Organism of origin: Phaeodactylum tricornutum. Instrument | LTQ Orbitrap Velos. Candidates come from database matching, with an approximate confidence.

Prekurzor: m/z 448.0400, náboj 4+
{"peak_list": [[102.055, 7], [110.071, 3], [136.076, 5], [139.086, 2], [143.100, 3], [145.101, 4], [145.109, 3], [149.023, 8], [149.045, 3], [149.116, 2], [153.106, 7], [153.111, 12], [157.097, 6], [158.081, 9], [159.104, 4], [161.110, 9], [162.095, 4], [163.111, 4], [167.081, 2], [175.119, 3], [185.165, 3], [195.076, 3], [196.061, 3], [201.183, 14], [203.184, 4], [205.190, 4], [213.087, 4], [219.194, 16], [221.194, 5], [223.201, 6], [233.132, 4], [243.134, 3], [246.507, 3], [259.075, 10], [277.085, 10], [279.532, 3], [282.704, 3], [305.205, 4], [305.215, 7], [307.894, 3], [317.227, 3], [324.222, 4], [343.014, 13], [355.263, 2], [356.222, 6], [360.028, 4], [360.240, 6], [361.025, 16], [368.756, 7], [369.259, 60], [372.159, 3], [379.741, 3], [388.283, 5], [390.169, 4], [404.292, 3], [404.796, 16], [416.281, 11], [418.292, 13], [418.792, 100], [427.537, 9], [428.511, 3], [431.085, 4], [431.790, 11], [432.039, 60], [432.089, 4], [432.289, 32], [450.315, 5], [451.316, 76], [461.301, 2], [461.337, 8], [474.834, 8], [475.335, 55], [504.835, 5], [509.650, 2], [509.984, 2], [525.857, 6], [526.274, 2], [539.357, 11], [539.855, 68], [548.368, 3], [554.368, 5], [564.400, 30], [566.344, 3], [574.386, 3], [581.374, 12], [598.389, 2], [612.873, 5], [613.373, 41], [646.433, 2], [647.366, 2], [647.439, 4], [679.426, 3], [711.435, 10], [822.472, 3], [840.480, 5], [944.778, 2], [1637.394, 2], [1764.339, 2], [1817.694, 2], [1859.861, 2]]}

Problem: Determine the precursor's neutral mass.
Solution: The neutral mass is 1788.131 Da, from (m/z − 1.00728) × 4.

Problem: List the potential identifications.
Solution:
1) [iTRAQ8plex]-K[iTRAQ8plex]VIEM[Oxidation]LK[iTRAQ8plex], 99%

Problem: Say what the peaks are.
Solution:
102.055  imm. E
243.134  internal IE
259.075  internal EM[Oxidation]-H2O
277.085  internal EM[Oxidation]
282.704  y2²⁺
305.215  tag ion
324.222  y3-CH4SO²⁺
356.222  y3²⁺
369.259  b1²⁺
372.159  internal IEM[Oxidation]-H2O
390.169  internal IEM[Oxidation]
418.792  b2²⁺
432.039  p-CH4SO⁴⁺
432.289  p-CH4SO⁴⁺ M+1
451.316  y1
475.335  b3²⁺
539.855  b4²⁺
564.400  y2
613.373  b5²⁺
647.439  y3-CH4SO
711.435  y3
822.472  y4-H2O
840.480  y4

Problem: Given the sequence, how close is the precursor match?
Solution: Using the theoretical m/z of 448.0401, one obtains an error of -0.1 ppm.

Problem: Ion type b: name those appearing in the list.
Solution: b1, b2, b3, b4 and b5.